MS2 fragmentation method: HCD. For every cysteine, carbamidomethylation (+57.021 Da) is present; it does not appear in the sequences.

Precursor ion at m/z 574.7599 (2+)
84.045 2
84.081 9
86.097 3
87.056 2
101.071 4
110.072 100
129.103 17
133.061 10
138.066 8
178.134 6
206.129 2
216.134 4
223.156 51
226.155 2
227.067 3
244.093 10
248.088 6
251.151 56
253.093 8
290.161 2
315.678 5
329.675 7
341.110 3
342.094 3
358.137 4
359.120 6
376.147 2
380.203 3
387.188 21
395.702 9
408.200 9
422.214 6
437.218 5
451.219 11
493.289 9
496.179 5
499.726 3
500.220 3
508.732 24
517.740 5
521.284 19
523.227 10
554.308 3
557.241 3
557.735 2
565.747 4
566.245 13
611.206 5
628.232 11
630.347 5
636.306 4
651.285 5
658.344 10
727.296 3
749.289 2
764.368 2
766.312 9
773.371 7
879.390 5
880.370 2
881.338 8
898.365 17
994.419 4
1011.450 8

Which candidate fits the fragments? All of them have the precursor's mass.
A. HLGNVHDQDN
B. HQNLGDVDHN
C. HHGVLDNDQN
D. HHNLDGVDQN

HLGNVHDQDN, choice A. b and y ions with a match: 16 for A, 5 for B, 6 for C and 6 for D.

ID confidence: 99%
Identified fragments: {"imm(Q-NH3)": 84.045, "imm(L/I)": 86.097, "imm(N)": 87.056, "imm(Q)": 101.071, "imm(H)": 110.072, "y1": 133.061, "a2": 223.156, "internal DQ": 244.093, "y2": 248.088, "b2": 251.151, "internal HD": 253.093, "b3-H2O": 290.161, "b6++": 329.675, "y3-H2O": 358.137, "y3-NH3": 359.120, "y3": 376.147, "b7++": 387.188, "internal GNVH": 408.200, "b4": 422.214, "b8++": 451.219, "a5": 493.289, "internal HDQD": 496.179, "b9-H2O++": 499.726, "b9-NH3++": 500.220, "b9++": 508.732, "b5": 521.284, "prec-NH3++": 566.245, "y5-NH3": 611.206, "y5": 628.232, "a6": 630.347, "b6": 658.344, "y6": 727.296, "b7": 773.371, "y8-NH3": 881.338, "y8": 898.365, "y9-NH3": 994.419, "y9": 1011.450}